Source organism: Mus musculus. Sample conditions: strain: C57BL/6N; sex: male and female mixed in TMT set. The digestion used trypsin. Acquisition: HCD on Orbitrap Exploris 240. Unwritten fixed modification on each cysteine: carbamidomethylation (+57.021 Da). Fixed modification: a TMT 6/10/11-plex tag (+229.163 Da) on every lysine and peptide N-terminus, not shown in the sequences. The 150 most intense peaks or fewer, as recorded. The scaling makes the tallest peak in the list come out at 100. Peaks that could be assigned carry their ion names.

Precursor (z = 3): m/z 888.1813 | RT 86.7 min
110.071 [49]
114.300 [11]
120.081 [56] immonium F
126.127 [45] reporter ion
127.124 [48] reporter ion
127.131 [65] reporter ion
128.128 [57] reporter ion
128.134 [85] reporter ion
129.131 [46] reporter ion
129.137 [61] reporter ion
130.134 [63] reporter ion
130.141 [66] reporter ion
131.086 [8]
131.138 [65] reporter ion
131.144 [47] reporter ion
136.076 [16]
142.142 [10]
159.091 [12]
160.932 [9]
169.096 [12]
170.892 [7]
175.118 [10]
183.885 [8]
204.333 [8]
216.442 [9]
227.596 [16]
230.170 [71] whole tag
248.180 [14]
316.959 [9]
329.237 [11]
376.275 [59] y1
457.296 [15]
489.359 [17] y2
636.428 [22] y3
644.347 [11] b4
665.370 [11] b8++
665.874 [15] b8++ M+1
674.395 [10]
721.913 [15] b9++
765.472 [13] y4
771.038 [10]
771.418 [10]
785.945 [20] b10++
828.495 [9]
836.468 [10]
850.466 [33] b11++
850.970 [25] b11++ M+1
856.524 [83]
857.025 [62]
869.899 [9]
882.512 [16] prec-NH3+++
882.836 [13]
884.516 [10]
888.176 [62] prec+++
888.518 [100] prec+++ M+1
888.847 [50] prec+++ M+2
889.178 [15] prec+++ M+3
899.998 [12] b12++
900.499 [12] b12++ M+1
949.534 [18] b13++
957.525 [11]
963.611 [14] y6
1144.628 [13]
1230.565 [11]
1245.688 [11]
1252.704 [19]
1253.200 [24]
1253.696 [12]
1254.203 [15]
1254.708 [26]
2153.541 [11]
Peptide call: GVEEAKQELQEVVEFLK (prob. 98%)
Elemental formula: C112[13C]12H203N24[15N]3O36
Calculated mass: 2661.5198 Da
Explained intensity: 68%
Bonds covered: 10 of 16
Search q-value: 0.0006
Measured neutral mass: 2661.522 Da